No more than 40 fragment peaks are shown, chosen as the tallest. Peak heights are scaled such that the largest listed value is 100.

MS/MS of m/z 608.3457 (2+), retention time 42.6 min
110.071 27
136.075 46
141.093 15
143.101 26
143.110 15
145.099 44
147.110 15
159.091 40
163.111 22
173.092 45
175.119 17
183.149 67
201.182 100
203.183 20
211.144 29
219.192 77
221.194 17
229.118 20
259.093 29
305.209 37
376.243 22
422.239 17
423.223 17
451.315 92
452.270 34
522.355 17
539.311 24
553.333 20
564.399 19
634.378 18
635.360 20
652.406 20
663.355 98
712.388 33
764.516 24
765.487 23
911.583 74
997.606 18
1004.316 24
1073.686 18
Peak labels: 553.333 -> y5; 376.243 -> b1; 663.355 -> b4; 229.118 -> y2-NH3
Candidate peptides:
#1 [+304.2054]-ATGEPPLNL, probability 30%

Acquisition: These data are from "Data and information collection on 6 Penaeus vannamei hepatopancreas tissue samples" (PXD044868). The sample was prepared from Penaeus vannamei. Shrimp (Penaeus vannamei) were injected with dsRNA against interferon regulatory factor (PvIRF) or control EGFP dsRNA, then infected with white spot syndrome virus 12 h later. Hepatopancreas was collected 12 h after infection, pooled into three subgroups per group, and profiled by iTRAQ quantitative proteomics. Conditions of this sample: material: hepatopancreas; treatment: white spot syndrome virus infection; time: 12 h post infection. Enzyme used for proteolysis: trypsin. Data acquired on Q Exactive HF.